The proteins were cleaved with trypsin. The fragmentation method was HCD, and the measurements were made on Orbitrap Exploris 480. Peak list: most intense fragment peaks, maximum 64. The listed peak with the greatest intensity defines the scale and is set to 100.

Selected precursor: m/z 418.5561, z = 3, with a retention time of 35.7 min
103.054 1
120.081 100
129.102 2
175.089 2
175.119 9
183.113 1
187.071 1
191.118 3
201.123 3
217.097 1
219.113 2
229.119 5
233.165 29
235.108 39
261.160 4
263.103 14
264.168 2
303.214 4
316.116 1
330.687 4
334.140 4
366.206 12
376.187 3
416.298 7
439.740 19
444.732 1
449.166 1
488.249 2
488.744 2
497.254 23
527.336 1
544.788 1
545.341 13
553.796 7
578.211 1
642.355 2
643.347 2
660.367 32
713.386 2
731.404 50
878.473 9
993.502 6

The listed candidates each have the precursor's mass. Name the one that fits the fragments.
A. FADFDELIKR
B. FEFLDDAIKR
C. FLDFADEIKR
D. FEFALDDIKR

Option C. Ion matches (b and y): 6 for A, 4 for B, 15 for C and 4 for D.

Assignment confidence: very strong, 99%
Peak labels: 120.08 imm F, 175.12 y1, 187.07 internal AD, 191.12 internal FA-CO, 201.12 internal LD-CO, 219.11 internal FA, 229.12 internal LD, 233.17 a2, 235.11 internal DF-CO, 261.16 b2, 263.10 internal DF, 264.17 y4-H2O^2, 303.21 y2, 316.12 internal ADE, 330.69 y5^2, 334.14 internal DFA, 366.21 y6^2, 376.19 b3, 416.30 y3, 439.74 y7^2, 449.17 internal DFAD, 488.25 y8-H2O^2, 488.74 y8-NH3^2, 497.25 y8^2, 544.79 y9-H2O^2, 545.34 y4, 553.80 y9^2, 642.36 y5-H2O, 643.35 y5-NH3, 660.37 y5, 731.40 y6, 878.47 y7, 993.50 y8